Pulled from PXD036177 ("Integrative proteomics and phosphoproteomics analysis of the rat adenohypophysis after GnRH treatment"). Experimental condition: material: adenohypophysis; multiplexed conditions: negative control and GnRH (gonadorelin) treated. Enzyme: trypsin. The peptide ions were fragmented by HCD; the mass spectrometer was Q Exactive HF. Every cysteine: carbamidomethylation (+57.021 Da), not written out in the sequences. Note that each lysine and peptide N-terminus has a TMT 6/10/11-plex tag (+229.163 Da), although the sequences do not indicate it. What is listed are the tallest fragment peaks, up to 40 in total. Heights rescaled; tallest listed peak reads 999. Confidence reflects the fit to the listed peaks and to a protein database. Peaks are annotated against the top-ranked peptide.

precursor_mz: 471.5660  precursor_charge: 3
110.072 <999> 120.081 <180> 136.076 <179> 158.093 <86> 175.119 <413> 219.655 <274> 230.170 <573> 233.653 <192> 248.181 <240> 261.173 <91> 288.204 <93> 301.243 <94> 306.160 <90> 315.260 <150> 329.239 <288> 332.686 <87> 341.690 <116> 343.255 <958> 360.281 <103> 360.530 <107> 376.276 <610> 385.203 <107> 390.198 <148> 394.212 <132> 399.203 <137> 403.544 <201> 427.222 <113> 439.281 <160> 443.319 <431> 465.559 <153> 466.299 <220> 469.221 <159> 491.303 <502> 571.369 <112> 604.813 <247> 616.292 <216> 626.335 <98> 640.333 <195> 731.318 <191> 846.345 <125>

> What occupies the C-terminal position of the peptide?
R = arginine.

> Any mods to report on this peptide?
No, nothing to report.

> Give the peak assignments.
175.119 = y1, 306.160 = y2, 469.221 = y3, 616.292 = y4, 731.318 = y5, 846.345 = y6, 329.239 = b1, 466.299 = b2, 233.653 = b2++, 341.690 = b4++, 399.203 = b5++, 158.093 = y1-NH3, 332.686 = b4-H2O++, 390.198 = b5-H2O++, 301.243 = a1, 465.559 = p-H2O+++, 110.072 = immonium H, 120.081 = immonium F, 136.076 = immonium Y, 230.170 = intact tag

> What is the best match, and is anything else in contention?
1. VHTDDFYMR (confidence 99%)

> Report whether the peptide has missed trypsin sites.
Missed sites: 0.

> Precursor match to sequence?
From the calculated m/z, 471.5659, an error of +0.3 ppm follows.

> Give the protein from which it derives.
Signal-induced proliferation-associated 1-like protein 1 (Sipa1l1, O35412), residues 29 to 37; number of other genes with the same peptide: 1.